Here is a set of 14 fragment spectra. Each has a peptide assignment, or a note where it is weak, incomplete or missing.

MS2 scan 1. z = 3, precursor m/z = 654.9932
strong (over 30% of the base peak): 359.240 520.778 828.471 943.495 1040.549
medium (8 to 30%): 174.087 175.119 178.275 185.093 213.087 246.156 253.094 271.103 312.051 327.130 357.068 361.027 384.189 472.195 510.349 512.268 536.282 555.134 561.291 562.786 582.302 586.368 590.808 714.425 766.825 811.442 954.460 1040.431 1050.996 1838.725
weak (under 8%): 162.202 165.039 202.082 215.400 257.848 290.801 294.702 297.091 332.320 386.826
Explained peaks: 175.119 y1, 246.156 y2, 359.240 y3, 586.368 y5, 714.425 y6, 828.471 y7, 943.495 y8, 1040.549 y9, 520.778 y9^2, 202.082 b2, 811.442 y7-17, 512.268 y9-17^2, 590.808 y11-98^2, 271.103 b3-18, 384.189 b4-18, 174.087 a2, 185.093 internal PD-28, 213.087 internal PD, 327.130 internal PDN
Top candidate: NSSIVALGT(+79.97)PDNQNILAR (0.55); alternatively NSS(+79.97)IVALGTPDNQNILAR (0.40)
The doubt is over which residue is modified.

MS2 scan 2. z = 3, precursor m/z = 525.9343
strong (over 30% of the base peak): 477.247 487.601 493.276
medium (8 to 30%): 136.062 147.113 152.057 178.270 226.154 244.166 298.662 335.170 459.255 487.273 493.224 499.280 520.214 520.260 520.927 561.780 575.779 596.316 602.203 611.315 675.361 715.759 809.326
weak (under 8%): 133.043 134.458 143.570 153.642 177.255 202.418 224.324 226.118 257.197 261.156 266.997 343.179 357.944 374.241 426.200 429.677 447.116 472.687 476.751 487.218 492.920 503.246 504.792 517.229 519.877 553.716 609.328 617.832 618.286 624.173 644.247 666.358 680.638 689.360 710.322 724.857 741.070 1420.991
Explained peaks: 147.113 y1, 244.166 y2, 459.255 y4, 596.316 y5, 298.662 y5^2, 257.197 b2, 226.154 y2-18, 561.780 y10-98^2, 611.315 y11-98^2, 675.361 y12-98^2, 617.832 b11-98^2, 666.358 b12-98^2, 493.276 p-98^3, 520.260 p-17^3
Top candidate: KKVSQES(+79.97)LHSQPK (0.70); alternatively KKVS(+79.97)QESLHSQPK (0.30)
The doubt is over which residue is modified.

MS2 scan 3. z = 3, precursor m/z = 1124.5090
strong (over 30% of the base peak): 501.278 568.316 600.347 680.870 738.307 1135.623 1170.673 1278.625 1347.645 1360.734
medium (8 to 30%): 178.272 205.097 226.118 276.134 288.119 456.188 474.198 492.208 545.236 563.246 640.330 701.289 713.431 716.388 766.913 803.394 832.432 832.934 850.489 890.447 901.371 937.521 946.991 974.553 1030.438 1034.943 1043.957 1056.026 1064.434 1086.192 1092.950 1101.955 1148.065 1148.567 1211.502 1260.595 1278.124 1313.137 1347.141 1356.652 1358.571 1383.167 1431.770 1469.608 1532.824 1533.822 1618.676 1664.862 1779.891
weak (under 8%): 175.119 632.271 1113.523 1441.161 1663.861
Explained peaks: 175.119 y1, 501.278 y4, 600.347 y5, 713.431 y6, 850.489 y7, 937.521 y8, 1135.623 y10, 568.316 y10^2, 1360.734 y12, 680.870 y12^2, 1431.770 y13, 716.388 y13^2, 1532.824 y14, 766.913 y14^2, 1663.861 y15, 832.432 y15^2, 1148.065 y21^2, 1278.124 y23^2, 205.097 b2, 276.134 b3, 492.208 b5, 563.246 b6, 474.198 b5-18, 545.236 b6-18, 632.271 b7-18, 226.118 internal PQ, 288.119 internal ASE, 832.934 y15^2+i, 1148.567 y21^2+i, 1533.822 y14+i, 1664.862 y15+i
Top candidate: FGASEASS(+79.97)PYGQSMLDMTAPQPTSHIVPTQR (0.85); alternatively FGASEAS(+79.97)SPYGQSMLDMTAPQPTSHIVPTQR (0.10)
The doubt is over which residue is modified.

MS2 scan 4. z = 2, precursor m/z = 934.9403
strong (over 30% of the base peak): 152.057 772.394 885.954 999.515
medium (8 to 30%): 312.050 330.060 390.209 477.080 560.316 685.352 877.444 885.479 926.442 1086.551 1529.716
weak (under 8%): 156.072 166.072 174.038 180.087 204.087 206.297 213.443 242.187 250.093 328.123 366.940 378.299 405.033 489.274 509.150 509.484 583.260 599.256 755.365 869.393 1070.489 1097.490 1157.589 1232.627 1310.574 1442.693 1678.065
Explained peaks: 390.209 y3, 489.274 y4, 560.316 y5, 772.394 y7, 885.479 y8, 999.515 y9, 1086.551 y10, 1157.589 y11, 242.187 b2, 1097.490 b10, 755.365 y7-17, 1442.693 y14-98, 1529.716 y15-98, 869.393 y16-18^2, 685.352 b7-98, 885.954 p-98^2
Top candidate: LKSS(+79.97)ESASNIPDAVNTR (0.45); alternatively LKSSES(+79.97)ASNIPDAVNTR (0.35); alternatively LKS(+79.97)SESASNIPDAVNTR (0.15)
The doubt is over which residue is modified.

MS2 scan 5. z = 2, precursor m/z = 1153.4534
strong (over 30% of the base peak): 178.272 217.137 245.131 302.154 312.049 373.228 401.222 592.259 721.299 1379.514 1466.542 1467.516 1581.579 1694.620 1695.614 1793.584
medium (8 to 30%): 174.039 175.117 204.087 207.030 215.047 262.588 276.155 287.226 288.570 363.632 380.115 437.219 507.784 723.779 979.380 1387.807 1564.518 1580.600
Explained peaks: 276.155 y2, 592.259 y5, 721.299 y6, 979.380 y8, 1564.518 y13, 245.131 b2, 302.154 b3, 401.222 b4, 1379.514 y12-98, 1466.542 y13-98, 1694.620 y15-98, 217.137 a2, 373.228 a4, 1695.614 y15-98+i
Top candidate: MIGVLNNSSES(+79.97)DEEESNDEK (0.60); alternatively MIGVLNNSS(+79.97)ESDEEESNDEK (0.35)
The doubt is over which residue is modified.

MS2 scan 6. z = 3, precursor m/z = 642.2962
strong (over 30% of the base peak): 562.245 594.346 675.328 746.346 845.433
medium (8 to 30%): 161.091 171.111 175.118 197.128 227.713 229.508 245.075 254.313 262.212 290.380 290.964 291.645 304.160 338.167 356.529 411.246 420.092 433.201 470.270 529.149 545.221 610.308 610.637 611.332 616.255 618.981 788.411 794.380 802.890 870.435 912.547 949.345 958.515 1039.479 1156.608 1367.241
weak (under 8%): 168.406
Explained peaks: 175.118 y1, 304.160 y2, 433.201 y3, 562.245 y4, 675.328 y5, 338.167 y5^2, 788.411 y6, 845.433 y7, 958.515 y8, 1156.608 y10, 545.221 y4-17, 870.435 y16-98^2, 949.345 b9-18, 1039.479 b11-98, 161.091 a2, 171.111 internal LG
Top candidate: STMGPQS(+79.97)PTLGILEEER (0.75); alternatively S(+79.97)TMGPQSPTLGILEEER (0.15); alternatively ST(+79.97)MGPQSPTLGILEEER (0.05)
The doubt is over which residue is modified.

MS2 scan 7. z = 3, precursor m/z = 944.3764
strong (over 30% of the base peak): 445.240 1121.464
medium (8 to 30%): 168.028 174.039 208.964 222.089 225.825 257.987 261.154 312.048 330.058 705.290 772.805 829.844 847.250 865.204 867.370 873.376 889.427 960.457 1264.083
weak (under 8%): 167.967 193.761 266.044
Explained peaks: nothing assigned
Top candidate: no peptide assigned

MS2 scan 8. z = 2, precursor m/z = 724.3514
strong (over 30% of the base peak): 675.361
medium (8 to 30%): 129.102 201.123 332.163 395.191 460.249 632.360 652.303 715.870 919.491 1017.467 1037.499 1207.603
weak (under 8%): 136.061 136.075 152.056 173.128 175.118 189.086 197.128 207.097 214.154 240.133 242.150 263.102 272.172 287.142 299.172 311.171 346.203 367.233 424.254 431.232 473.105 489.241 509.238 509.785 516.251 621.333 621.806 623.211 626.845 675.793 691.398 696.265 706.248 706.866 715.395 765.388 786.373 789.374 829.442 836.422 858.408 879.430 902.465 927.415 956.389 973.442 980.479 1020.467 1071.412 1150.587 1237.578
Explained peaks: nothing assigned
Top candidate: not identified

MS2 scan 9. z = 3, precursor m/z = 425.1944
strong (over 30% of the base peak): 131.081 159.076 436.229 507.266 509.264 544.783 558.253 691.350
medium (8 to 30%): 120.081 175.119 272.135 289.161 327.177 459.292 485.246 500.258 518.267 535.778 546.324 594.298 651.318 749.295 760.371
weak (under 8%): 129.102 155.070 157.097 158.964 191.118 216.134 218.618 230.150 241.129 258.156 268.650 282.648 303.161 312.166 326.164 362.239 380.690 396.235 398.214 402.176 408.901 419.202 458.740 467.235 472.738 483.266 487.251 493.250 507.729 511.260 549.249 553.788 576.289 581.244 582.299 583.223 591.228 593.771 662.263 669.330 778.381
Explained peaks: 175.119 y1, 289.161 y2, 436.229 y3, 218.618 y3^2, 507.266 y4, 594.298 y5, 691.350 y6, 507.729 y8^2, 558.253 y9^2, 593.771 y10^2, 159.076 b2, 583.223 b5, 272.135 y2-17, 576.289 y5-18, 760.371 y7-98, 380.690 y7-98^2, 458.740 y8-98^2, 509.264 y9-98^2, 549.249 y9-18^2, 544.783 y10-98^2, 398.214 b4-18, 485.246 b5-98, 582.299 b6-98, 662.263 b6-18, 669.330 b7-98, 749.295 b7-18, 131.081 a2, 258.156 internal TR, 120.081 imm. F
Top candidate: SATRS(+79.97)PSAFNR (0.98)

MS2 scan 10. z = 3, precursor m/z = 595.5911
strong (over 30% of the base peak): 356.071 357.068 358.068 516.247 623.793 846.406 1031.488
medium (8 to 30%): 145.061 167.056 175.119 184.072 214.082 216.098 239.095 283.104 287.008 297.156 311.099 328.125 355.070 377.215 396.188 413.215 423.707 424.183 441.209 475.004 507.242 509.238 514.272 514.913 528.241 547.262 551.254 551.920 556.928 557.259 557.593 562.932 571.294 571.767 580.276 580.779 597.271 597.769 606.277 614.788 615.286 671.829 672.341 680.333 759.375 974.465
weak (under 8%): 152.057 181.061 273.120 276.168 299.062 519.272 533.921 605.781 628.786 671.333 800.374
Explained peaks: 175.119 y1, 276.168 y2, 377.215 y3, 514.272 y4, 571.294 y5, 672.341 y6, 759.375 y7, 846.406 y8, 423.707 y8^2, 974.465 y9, 1031.488 y10, 516.247 y10^2, 580.276 y11^2, 623.793 y12^2, 680.333 y13^2, 145.061 b2, 507.242 y10-18^2, 571.767 y11-17^2, 614.788 y12-18^2, 671.333 y13-18^2, 800.374 y16-98^2, 214.082 b3-98, 328.125 b4-98, 441.209 b5-98, 528.241 b6-98, 562.932 p-98^3, 216.098 internal SQ, 273.120 internal SQG, 580.779 y11^2+i, 615.286 y12-18^2+i
Top candidate: SGS(+79.97)NISQGQSSTGHTTR (0.90); alternatively S(+79.97)GSNISQGQSSTGHTTR (0.10)
The doubt is over which residue is modified.

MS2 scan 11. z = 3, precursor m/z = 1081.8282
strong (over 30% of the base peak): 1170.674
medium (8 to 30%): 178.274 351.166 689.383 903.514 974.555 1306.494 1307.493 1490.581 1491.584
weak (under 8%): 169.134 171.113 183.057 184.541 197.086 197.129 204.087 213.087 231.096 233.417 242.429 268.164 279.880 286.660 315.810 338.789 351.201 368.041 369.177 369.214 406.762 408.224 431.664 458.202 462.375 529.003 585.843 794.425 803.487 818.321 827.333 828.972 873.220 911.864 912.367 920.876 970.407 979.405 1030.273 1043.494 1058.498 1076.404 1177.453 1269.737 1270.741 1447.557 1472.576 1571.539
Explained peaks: nothing assigned
Top candidate: no peptide assigned

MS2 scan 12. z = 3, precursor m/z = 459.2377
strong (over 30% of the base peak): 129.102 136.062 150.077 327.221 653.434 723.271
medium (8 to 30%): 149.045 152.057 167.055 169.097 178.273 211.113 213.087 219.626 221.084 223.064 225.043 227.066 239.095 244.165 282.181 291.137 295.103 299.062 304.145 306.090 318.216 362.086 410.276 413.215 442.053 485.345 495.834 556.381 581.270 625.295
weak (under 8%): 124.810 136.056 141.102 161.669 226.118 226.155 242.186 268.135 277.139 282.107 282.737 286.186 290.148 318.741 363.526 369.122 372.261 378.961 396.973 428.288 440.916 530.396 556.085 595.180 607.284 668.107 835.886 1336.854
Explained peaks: 244.165 y2, 372.261 y3, 485.345 y4, 556.381 y5, 653.434 y6, 327.221 y6^2, 723.271 b6, 129.102 y1-18, 226.155 y2-18, 226.118 b2-17, 413.215 b4-98, 625.295 b6-98, 282.181 internal PAL, 410.276 internal PALK
Top candidate: KNTS(+79.97)PDPALKPK (0.85); alternatively KNT(+79.97)SPDPALKPK (0.10)
The doubt is over which residue is modified.

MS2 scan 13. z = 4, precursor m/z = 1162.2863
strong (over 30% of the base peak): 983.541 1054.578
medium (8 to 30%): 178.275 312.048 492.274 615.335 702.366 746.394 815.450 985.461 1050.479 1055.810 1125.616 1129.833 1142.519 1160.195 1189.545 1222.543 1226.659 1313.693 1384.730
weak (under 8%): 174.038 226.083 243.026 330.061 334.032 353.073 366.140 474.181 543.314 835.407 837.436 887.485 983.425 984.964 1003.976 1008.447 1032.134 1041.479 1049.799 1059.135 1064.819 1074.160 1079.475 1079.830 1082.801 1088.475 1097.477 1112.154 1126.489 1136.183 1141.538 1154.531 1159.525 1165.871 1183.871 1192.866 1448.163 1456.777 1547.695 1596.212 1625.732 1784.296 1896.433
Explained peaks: nothing assigned
Top candidate: not identified

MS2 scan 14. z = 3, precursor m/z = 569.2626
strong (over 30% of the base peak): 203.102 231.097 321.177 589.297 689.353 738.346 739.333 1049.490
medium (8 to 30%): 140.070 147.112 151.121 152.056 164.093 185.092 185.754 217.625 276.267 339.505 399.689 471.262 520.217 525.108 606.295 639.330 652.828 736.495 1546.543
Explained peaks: nothing assigned
Top candidate: not identified

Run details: Species in the dataset: Saccharomyces cerevisiae and Homo sapiens. Instrument of acquisition: Orbitrap Fusion Lumos.